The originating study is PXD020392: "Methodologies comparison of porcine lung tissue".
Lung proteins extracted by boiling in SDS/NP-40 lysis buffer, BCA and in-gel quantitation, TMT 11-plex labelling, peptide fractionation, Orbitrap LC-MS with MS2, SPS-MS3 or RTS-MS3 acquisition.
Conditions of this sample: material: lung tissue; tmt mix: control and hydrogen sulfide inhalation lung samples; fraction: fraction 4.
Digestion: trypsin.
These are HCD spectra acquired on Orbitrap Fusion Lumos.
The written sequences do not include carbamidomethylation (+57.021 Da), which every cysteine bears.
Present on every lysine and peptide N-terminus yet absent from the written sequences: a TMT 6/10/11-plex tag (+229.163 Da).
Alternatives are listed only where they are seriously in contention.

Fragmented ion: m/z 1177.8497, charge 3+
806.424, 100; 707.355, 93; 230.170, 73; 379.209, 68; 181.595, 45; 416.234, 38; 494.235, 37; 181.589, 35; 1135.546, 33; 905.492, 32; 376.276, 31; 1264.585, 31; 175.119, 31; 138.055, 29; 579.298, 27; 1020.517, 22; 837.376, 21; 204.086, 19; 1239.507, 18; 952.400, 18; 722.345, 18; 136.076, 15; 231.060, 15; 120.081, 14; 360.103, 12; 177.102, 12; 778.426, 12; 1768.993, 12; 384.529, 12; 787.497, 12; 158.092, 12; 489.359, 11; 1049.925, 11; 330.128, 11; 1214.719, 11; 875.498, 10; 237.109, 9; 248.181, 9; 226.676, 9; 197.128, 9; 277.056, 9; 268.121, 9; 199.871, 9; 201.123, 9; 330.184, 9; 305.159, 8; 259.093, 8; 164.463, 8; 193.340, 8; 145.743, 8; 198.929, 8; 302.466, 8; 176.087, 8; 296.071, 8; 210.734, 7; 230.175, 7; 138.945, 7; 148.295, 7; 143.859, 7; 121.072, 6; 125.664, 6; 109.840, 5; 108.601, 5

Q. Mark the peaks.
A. b5 (806.42); b4 (707.36); cleaved tag (230.17); y3 (379.21); y3-NH3²⁺ (181.60); b2 (416.23); y4 (494.24); b8 (1135.55); b6 (905.49); b9 (1264.59); y1 (175.12); b3 (579.30); b7 (1020.52); y7 (837.38); y11 (1239.51); y8 (952.40); y6 (722.35); immonium Y (136.08); int DD (231.06); immonium F (120.08); int DDE (360.10); a5 (778.43); y1-NH3 (158.09); int VDD (330.13); y2-NH3 (305.16); int EE (259.09)

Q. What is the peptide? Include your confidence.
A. ADYQVVDDEIEADLEENDASEDDIDDGFR
Conf.: 99%
Runners-up: none found

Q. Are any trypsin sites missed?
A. Zero.